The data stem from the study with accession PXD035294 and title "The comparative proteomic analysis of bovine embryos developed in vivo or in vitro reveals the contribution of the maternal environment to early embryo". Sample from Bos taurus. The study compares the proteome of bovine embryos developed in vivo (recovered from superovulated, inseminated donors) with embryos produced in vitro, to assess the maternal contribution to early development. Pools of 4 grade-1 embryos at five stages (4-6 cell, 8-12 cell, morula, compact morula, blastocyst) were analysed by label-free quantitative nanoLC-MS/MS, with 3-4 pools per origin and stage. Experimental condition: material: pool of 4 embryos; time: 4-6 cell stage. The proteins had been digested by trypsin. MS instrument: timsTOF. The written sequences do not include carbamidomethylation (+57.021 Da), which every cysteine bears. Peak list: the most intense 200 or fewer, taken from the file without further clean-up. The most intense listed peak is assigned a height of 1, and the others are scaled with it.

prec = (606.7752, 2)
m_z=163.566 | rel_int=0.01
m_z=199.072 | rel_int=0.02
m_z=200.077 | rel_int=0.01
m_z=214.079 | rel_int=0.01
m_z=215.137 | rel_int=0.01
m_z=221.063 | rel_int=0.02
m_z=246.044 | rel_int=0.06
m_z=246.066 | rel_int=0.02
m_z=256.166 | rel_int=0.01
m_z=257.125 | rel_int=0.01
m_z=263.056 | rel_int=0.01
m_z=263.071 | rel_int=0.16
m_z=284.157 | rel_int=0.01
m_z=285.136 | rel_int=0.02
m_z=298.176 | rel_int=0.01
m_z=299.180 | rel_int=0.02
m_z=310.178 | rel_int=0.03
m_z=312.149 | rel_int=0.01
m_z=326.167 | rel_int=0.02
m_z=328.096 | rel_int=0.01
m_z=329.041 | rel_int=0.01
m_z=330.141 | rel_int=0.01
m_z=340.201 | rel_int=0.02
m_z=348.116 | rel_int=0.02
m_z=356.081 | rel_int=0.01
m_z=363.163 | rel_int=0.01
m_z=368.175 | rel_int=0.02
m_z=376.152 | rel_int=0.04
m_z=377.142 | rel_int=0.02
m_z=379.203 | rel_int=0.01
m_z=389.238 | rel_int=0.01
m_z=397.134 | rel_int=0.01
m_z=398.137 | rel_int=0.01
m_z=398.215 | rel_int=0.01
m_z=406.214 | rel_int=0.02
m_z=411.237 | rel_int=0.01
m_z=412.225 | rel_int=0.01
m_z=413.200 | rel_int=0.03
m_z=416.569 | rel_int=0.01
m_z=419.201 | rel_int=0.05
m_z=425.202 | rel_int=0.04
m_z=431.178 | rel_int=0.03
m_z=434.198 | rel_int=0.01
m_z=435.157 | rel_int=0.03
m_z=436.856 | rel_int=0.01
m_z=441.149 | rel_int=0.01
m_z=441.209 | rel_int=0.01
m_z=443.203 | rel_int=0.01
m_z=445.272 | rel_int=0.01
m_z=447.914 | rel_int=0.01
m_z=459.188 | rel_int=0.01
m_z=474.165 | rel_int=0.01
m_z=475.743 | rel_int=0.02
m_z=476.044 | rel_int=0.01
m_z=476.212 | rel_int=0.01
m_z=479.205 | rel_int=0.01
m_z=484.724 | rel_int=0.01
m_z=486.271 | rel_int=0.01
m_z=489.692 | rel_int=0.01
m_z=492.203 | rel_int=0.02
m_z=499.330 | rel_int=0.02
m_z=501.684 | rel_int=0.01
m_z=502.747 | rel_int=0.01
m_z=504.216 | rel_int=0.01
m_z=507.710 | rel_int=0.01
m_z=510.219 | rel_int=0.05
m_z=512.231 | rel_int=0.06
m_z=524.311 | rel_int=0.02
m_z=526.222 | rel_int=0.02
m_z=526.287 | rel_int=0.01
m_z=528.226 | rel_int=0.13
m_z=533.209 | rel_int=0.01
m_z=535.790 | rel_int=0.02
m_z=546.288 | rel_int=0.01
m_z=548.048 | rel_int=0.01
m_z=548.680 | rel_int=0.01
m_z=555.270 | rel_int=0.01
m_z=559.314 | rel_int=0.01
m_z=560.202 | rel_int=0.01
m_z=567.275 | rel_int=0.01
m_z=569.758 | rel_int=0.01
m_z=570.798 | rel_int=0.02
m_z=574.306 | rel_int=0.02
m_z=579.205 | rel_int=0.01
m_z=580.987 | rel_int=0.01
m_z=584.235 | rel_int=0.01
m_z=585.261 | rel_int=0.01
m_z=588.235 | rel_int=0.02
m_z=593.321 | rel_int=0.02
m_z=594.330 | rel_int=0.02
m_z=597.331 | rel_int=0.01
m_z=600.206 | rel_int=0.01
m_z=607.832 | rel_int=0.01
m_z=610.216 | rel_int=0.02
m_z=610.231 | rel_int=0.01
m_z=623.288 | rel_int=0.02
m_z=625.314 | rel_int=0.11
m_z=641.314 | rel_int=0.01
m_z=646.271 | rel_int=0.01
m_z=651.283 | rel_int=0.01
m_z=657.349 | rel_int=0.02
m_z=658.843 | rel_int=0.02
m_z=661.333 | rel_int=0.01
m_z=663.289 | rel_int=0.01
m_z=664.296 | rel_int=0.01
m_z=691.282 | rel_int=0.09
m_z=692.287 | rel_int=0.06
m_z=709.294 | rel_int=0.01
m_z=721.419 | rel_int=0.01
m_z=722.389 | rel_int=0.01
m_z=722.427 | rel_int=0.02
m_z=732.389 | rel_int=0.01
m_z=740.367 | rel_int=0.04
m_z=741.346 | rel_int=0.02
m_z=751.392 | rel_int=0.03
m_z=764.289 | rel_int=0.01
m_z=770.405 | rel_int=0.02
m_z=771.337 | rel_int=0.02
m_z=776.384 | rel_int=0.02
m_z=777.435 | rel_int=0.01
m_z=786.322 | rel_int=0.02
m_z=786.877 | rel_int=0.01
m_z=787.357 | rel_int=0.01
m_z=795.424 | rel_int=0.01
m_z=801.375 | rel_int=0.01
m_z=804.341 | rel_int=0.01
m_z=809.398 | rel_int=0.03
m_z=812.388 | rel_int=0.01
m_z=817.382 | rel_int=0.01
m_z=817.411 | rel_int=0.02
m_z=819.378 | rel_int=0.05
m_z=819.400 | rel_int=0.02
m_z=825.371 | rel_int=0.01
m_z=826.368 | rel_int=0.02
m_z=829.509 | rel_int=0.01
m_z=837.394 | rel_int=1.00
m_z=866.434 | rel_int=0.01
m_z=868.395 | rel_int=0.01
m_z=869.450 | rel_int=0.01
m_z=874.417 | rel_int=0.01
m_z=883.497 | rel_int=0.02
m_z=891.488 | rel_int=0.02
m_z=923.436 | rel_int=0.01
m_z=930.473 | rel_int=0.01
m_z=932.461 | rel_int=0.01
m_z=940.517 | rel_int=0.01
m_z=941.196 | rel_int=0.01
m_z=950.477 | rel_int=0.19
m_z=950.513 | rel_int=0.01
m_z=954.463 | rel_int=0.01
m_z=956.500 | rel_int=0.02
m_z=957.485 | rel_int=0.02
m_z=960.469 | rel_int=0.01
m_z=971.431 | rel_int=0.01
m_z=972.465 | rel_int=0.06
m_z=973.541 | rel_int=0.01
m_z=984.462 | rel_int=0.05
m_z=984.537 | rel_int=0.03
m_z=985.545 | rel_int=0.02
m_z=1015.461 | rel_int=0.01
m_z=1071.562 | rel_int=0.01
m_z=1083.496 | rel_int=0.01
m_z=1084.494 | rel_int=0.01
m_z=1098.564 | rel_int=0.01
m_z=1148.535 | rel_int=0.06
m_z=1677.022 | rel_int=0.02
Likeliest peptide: DM(+15.99)IPDLSDYK (confidence 0.99)
Formula: C52H81N11O20S | Calculated mass: 1211.5380 Da | Error: -1.8 ppm | Backbone bonds with an ion: 6 of 9
Ion assignments: 199.072 is b2-CH4SO; 263.071 is b2; 310.178 is y2; 326.167 is int. IPD; 376.152 is b3; 413.200 is int. PDLS; 419.201 is y7^2; 425.202 is y3; 431.178 is int. DLSD; 475.743 is y8^2; 512.231 is y4; 528.226 is int. PDLSD; 588.235 is b5; 625.314 is y5; 819.378 is y7-H2O; 837.394 is y7; 932.461 is y8-H2O; 950.477 is y8